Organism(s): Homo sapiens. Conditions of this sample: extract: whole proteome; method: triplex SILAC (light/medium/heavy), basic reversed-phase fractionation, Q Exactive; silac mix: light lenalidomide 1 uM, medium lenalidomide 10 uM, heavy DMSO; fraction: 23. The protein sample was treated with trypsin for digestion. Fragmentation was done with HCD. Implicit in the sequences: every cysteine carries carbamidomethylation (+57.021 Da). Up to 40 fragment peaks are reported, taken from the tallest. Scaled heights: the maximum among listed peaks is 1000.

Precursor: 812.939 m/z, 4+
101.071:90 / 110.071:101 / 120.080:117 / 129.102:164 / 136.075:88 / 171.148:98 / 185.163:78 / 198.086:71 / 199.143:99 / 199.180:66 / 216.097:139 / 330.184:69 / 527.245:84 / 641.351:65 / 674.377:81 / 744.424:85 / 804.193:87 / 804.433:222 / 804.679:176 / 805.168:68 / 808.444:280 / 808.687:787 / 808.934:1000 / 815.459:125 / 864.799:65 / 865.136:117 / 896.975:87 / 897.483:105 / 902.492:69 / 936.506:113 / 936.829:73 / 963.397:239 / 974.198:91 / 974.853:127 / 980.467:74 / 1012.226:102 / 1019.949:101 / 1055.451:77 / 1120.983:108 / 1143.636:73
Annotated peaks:
y7+ 744.424
y8+ +A 815.459
y11+ +SQL 1143.636
y17++ 896.975
y24+++ 864.799
y25+++ +I 902.492
y27+++ +NT 974.198
b2+ +QS 216.097
y1-H2O+ 129.102
b2-H2O+ 198.086
b5-NH3+ 527.245
a1+ 101.071
precursor-H2O++++ 808.444
precursor-NH3++++ 808.687
imm H 110.071
precursor-NH3++++ isotope 808.934
y24+++ isotope 865.136
y17++ isotope 897.483
Interpretation: QSINTIESLKDVKDAVVQHSQLAAAVENLK
Confidence: 0.90
Modifications: none
Formula: C140H238N40O48
Calculated mass: 3247.7412 Da
Cleavages seen: 8 of 29
Source protein: Exocyst complex component 3 (EXOC3, O60645)
Residues: 88-117
Protein's organism: Homo sapiens
Neutral mass: 3247.727 Da
Residues whose order the peaks leave open: Q1-S2, N4-T5, E7-K13, D14-H19, S20-L22, A24-K30